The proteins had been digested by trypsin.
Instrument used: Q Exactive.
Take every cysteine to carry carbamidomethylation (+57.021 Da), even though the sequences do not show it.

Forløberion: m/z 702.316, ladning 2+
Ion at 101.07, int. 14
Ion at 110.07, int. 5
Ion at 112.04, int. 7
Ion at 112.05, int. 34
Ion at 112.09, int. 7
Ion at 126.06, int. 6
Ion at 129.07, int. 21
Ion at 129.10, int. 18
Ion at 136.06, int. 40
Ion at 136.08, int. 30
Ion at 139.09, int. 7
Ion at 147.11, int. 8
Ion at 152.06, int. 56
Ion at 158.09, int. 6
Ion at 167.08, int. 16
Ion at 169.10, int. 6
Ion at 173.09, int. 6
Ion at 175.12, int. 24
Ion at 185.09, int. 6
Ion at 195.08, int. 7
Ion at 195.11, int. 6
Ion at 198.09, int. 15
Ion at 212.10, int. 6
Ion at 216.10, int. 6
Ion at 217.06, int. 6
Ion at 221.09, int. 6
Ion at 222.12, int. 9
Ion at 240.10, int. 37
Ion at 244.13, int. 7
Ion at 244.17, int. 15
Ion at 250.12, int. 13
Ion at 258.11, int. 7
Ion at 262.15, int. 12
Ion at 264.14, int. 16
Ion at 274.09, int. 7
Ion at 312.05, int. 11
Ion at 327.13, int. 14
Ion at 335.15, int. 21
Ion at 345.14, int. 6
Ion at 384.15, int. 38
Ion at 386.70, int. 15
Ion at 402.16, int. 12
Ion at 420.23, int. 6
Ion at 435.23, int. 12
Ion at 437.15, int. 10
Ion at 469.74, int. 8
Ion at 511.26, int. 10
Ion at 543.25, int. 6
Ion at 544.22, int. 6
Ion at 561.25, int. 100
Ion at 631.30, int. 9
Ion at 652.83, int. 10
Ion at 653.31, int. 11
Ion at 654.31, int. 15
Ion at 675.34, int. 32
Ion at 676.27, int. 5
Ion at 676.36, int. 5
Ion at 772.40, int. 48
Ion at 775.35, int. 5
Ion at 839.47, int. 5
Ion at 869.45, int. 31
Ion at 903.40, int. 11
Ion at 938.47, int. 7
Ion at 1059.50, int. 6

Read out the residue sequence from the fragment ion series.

Precursor at m/z 702.316 and 2+, hence neutral mass 1402.617 Da.

y ladder, read from the C-terminal end, beginning with water plus a proton (19.018):
y1 175.12: +156.10 = R
y2 335.15: +160.03 = C(+57.02)
y4 561.25: +226.10 = possibly E + P (order not shown)
y5 676.27: +115.02 = D
y6 775.35: +99.08 = V
y7 903.40: +128.05 = Q
y 1059.50: +156.10 = possibly R, or G + V (order not shown)
Beyond the last y ion, up to the whole peptide (MH+): 344.12 = a gap, left open

Stepping through the b ions from the N-terminus, beginning from a proton (1.007):
b2 258.11: +257.10 = possibly A + W, or C(+57.02) + P, or E + Q (order not shown)
b3 345.14: +87.03 = S
b4 402.16: +57.02 = G

b 402.16 plus y 903.40 differs from the neutral mass plus two protons by 99.07 = V

From these steps alone: [257.10 Da]SGVQVD[226.10 Da]CR.

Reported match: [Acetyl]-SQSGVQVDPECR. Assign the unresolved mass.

257.10 = [Acetyl]-SQ (calculated 257.101)
226.10 = PE (calculated 226.095)
Its calculated mass is 1402.615 Da, and the precursor gives 1402.617.

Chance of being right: 0.99
Peak labels:
y4: 561.25
b4-H2O: 384.15
b2-H2O: 240.10
y1: 175.12
y2: 335.15
b3-H2O: 327.13
imm Q: 101.07
b4: 402.16
y7: 903.40
int. SGV: 244.13
imm R-NH3: 112.09
b2: 258.11
y1-NH3: 158.09
y9: 1059.50
y4-NH3: 544.22
b3: 345.14
y6: 775.35
y5: 676.27